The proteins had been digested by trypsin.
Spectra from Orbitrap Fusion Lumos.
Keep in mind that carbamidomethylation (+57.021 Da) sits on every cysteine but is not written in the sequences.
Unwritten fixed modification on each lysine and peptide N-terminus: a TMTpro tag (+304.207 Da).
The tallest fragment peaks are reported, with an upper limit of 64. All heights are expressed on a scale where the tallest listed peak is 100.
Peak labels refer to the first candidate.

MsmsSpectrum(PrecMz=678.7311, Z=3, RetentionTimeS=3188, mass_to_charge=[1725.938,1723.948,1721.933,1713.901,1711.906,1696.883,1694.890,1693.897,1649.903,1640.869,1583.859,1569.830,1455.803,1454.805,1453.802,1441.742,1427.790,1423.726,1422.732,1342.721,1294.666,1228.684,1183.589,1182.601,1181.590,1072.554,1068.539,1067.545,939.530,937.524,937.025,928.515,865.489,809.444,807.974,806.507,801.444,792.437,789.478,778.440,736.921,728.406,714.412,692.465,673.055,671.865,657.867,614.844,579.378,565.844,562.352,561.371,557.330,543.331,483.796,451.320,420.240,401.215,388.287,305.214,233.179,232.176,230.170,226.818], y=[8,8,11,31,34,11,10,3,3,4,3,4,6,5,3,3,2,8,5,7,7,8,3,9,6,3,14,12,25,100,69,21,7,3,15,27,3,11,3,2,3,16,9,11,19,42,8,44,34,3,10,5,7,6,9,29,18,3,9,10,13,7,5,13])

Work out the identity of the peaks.
| m/z | ion |
|---|---|
| 451.320 | y1 |
| 579.378 | y2 |
| 692.465 | y3 |
| 806.507 | y4 |
| 807.974 | y8++ |
| 420.240 | b1 |
| 483.796 | b3++ |
| 557.330 | b4++ |
| 1228.684 | b5 |
| 614.844 | b5++ |
| 1342.721 | b6 |
| 671.865 | b6++ |
| 1455.803 | b7 |
| 728.406 | b7++ |
| 1583.859 | b8 |
| 792.437 | b8++ |
| 561.371 | y2-H2O |
| 562.352 | y2-NH3 |
| 789.478 | y4-NH3 |
| 673.055 | precursor-NH3+++ |
| 809.444 | KNFD internal |
| 305.214 | whole tag |

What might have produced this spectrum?
DKNFDNIQK
Chance of being right: 99%

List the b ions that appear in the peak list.
b1, b3, b4, b5, b6, b7 and b8.

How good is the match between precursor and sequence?
The calculated m/z comes out at 678.7315, for an error of -0.6 ppm.